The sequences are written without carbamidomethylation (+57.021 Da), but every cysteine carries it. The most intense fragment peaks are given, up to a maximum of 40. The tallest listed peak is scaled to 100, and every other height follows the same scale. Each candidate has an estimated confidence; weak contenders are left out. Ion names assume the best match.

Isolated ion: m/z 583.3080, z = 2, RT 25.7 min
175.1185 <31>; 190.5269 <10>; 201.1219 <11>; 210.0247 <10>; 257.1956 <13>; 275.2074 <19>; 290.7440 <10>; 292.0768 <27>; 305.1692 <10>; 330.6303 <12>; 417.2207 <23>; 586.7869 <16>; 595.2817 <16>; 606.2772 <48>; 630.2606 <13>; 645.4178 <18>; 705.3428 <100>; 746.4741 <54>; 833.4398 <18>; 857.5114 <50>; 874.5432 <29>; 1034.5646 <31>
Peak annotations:
* 275.2074 = y2
* 746.4741 = y7
* 874.5432 = y8
* 1034.5646 = y9
* 292.0768 = b2
* 257.1956 = y2-H2O
* 857.5114 = y8-NH3
Shortlist: {"MCQTSLGLKK": "very strong, 99%"}
Modified residues: only the fixed ones; Calculated monoisotopic mass: 1164.5995 Da; Mass error: +1.7 ppm; Cleavages seen: 4 of 9; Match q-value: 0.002; Source protein: Complement C3 (LOC106569365, A0A1S3LZ12); Position in protein: 1579-1588; Species: Salmo salar; Measured neutral mass: 1164.601 Da

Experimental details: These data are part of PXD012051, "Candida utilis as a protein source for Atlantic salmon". The specimen is from Salmo salar. The sample: material: blood plasma. Protein cleavage by trypsin. Acquisition was done on Q Exactive.